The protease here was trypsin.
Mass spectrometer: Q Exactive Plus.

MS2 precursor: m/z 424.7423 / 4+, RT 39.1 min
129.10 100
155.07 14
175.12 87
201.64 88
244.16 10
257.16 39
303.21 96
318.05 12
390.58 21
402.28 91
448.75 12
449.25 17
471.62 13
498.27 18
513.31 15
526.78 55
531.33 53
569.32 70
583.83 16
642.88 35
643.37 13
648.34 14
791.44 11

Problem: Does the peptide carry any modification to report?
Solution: Yes, it carries cyclisation to pyroglutamate on the N-terminus.

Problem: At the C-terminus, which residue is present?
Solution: The residue is arginine (R).

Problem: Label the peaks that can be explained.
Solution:
y1 175.12
y2 303.21
y3 402.28
y3^2+ 201.64
y4 531.33
y11^3+ 390.58
y12^2+ 642.88
y13^3+ 471.62
b10^2+ 498.27
b11^2+ 526.78
y4-H2O 513.31
y4-H2O^2+ 257.16

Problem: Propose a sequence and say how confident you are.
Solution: [Gln->pyro-Glu]-QATKDAGRIAGLEVKR
Chance of being right: 0.99

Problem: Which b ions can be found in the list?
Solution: b10 and b11.

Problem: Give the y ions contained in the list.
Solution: y1, y2, y3, y4, y11, y12 and y13.